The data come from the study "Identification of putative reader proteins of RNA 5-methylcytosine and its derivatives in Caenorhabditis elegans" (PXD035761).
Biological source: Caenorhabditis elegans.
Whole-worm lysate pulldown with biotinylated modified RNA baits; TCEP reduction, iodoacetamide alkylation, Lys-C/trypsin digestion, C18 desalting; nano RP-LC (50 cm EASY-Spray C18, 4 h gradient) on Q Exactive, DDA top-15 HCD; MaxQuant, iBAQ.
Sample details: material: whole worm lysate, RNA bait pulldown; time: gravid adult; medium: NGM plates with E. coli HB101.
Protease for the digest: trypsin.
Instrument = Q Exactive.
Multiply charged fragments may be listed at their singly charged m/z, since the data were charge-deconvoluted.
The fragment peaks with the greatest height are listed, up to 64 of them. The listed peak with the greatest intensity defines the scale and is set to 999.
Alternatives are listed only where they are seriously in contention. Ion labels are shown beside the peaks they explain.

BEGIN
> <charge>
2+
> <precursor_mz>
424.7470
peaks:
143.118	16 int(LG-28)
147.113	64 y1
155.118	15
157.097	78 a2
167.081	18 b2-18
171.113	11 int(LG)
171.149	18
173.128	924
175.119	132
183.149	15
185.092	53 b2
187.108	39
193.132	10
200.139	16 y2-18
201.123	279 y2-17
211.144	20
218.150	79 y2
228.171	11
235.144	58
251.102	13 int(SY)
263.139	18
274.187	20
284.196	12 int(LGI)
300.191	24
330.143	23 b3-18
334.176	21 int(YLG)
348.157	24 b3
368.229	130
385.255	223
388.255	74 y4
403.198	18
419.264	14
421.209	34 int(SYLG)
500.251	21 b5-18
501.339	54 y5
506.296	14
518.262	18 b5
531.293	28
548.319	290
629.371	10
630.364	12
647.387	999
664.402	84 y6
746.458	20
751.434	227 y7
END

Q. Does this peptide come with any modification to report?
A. No, there is none to report.

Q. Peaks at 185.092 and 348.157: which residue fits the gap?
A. The gap equals 163.065 and corresponds to tyrosine (Y), which has a residue mass of 163.063.

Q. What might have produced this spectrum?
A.
1. PSYLGIAK | 0.99